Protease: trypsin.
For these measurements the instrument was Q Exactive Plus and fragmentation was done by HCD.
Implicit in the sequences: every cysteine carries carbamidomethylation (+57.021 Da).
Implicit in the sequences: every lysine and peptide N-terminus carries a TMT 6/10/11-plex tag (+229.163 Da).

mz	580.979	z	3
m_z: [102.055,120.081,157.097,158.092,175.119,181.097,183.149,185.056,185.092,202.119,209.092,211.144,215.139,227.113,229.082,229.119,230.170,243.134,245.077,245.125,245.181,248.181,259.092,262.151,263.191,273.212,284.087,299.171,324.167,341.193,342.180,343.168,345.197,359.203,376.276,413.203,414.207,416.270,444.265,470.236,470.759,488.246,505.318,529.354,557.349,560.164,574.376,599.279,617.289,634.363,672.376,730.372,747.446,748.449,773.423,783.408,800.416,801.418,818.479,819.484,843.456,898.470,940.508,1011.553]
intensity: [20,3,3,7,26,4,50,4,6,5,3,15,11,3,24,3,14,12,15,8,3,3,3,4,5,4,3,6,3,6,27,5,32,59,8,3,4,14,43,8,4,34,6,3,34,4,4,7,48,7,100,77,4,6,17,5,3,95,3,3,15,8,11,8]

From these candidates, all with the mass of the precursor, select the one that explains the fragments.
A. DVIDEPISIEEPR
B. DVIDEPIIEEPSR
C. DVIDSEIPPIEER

Option B.

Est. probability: 99%
Peak labels: immonium E = 102.055, int. PS-CO = 157.097, y1-NH3+ = 158.092, y1+ = 175.119, int. PI-CO = 183.149, int. PS = 185.092, int. PI = 211.144, int. IE-CO = 215.139, int. ID = 229.119, intact tag = 230.170, int. IE = 243.134, int. DE = 245.077, y2-NH3+ = 245.125, int. EE = 259.092, y2+ = 262.151, y3-H2O+ = 341.193, y3-NH3+ = 342.180, b1+ = 345.197, y3+ = 359.203, a2+ = 416.270, b2+ = 444.265, y4-H2O+ = 470.236, y8++ = 470.759, y4+ = 488.246, a3+ = 529.354, b3+ = 557.349, y5-H2O+ = 599.279, y5+ = 617.289, b4+ = 672.376, y6+ = 730.372, a5+ = 773.423, b5-H2O+ = 783.408, b5+ = 801.418, y7+ = 843.456, b6+ = 898.470, y8+ = 940.508, b7+ = 1011.553